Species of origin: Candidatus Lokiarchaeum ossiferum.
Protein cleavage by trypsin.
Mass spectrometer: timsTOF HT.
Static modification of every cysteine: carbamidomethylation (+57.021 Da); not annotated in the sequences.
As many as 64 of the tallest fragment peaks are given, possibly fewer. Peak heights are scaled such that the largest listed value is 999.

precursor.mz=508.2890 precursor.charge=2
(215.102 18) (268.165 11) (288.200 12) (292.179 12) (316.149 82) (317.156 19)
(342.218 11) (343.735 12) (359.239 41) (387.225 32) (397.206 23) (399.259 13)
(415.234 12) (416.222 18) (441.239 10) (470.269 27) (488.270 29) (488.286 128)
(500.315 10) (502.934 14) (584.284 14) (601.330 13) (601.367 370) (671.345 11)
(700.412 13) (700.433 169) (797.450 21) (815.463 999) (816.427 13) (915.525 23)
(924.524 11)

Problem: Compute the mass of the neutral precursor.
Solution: 1014.563 Da, where the mass equals 2 times (m/z − 1.00728).

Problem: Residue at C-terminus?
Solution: That is arginine (R).

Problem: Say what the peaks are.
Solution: y2 = 288.20 | y3 = 359.24 | y4 = 488.29 | y5 = 601.37 | y6 = 700.43 | y7 = 815.46 | b3 = 316.15 | y3-NH3 = 342.22 | y4-H2O = 470.27 | y5-H2O++ = 292.18 | y7-H2O = 797.45 | b4-H2O = 397.21 | internal VD = 215.10

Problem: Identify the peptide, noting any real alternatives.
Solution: TVDVIEALR [almost certain, 99%]

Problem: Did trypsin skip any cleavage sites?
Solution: It has none.

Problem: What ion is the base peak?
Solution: Identity of m/z 815.463: y7 - the last 7 residues (DVIEALR), charge 1+.

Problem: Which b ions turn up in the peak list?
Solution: b3.

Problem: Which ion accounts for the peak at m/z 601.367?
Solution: m/z 601.367 is due to y5, that is, the last 5 residues (IEALR), charge 1+.